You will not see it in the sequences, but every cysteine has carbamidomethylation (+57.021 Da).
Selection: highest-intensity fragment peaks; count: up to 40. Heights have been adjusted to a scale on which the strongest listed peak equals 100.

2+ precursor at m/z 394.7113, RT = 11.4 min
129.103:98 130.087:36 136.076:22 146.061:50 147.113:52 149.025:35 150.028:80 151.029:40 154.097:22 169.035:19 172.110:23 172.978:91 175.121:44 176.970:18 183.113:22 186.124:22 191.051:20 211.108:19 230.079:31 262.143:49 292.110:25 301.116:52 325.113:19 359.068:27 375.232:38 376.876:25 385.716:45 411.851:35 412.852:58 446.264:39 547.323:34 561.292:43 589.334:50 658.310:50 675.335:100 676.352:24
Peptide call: INDALDK
Probability correct: 0.98
Modified residues: none
Molecular formula: C33H57N9O13
Theoretical neutral mass: 787.4076 Da
Mass error: +0.6 ppm
Order not shown by the fragments: A4-L5
Explained peaks:
129.10 → y1-18
130.09 → y1-17
147.11 → y1
211.11 → b2-17
262.14 → y2
301.12 → int. NDA
446.26 → y4
561.29 → y5
658.31 → y6-17
675.34 → y6

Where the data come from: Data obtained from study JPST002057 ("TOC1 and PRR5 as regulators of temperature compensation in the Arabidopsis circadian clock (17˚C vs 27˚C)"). Source organism: Arabidopsis thaliana. The sample was digested using trypsin. Instrument: Orbitrap Exploris 480; fragmentation: HCD.